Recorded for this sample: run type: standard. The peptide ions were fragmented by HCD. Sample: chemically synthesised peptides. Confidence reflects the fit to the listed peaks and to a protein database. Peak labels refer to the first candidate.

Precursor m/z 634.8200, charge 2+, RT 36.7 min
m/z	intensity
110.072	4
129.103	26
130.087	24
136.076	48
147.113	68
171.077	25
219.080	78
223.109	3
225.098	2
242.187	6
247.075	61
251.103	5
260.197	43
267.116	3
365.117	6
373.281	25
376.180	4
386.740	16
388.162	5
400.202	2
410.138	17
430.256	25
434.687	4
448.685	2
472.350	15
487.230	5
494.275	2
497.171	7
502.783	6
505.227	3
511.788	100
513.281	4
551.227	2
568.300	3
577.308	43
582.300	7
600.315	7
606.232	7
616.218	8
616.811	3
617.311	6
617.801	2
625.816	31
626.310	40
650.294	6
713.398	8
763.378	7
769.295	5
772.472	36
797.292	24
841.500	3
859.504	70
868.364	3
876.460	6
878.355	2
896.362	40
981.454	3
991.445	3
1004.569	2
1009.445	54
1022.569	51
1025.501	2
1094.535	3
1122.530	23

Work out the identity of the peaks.
147.113 → y1
260.197 → y2
373.281 → y3
472.350 → y4
772.472 → y6
386.740 → y6²⁺
859.504 → y7
430.256 → y7²⁺
1022.569 → y8
511.788 → y8²⁺
577.308 → y9²⁺
247.075 → b2
410.138 → b3
497.171 → b4
797.292 → b6
896.362 → b7
448.685 → b7²⁺
1009.445 → b8
505.227 → b8²⁺
1122.530 → b9
129.103 → y1-H2O
130.087 → y1-NH3
242.187 → y2-H2O
841.500 → y7-H2O
502.783 → y8-H2O²⁺
568.300 → y9-H2O²⁺
616.218 → b5-H2O
878.355 → b7-H2O
219.080 → a2
769.295 → a6
868.364 → a7
981.454 → a8
1094.535 → a9
625.816 → prec-H2O²⁺
626.310 → prec-NH3²⁺
223.109 → YS-CO internal
225.098 → SH internal
251.103 → YS internal
388.162 → YSH internal
487.230 → SHYV internal
513.281 → HYVL internal
551.227 → YSHY internal
110.072 → Imm-H
136.076 → Imm-Y

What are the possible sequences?
DMYSHYVLLK
Estimated probability: 99%

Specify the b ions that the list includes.
b2, b3, b4, b6, b7, b8 and b9.

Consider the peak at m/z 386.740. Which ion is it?
Ion: y6²⁺. m/z: 386.740. Corresponds to the last 6 residues (HYVLLK), charge 2+.